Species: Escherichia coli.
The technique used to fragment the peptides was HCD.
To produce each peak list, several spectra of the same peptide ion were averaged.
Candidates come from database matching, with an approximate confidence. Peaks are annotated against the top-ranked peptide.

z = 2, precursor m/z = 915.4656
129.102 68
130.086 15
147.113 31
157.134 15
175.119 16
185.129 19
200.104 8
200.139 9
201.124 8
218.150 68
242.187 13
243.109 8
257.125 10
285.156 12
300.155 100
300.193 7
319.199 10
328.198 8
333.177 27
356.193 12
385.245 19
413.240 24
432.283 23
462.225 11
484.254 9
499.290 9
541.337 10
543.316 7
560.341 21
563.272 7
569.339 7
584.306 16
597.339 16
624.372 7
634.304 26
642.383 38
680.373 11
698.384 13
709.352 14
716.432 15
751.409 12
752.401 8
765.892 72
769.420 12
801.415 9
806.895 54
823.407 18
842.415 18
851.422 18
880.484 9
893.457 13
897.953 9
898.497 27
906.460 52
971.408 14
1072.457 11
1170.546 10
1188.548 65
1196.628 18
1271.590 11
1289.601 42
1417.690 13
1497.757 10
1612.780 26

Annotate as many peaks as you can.
mz,ion
129.102,y1-H2O
130.086,y1-NH3
147.113,y1
157.134,a2
185.129,b2
200.139,y2-H2O
201.124,y2-NH3
218.150,y2
242.187,int. LK
300.155,b3
333.177,y3
385.245,a4
413.240,b4
462.225,y4
541.337,b5
563.272,y5
624.372,b6-H2O
634.304,y6
642.383,b6
709.352,y13 2+
765.892,y14 2+
806.895,b15 2+
823.407,y15 2+
842.415,b16 2+
906.460,p-H2O 2+
1170.546,y11-H2O
1188.548,y11
1196.628,b11
1271.590,y12-H2O
1289.601,y12
1417.690,y13
1497.757,b14
1612.780,b15

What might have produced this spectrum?
ALDLKTPGREDATEDAK
Posterior probability: 99%
Not ruled out: none found

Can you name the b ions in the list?
b2, b3, b4, b5, b6, b11, b14, b15 and b16.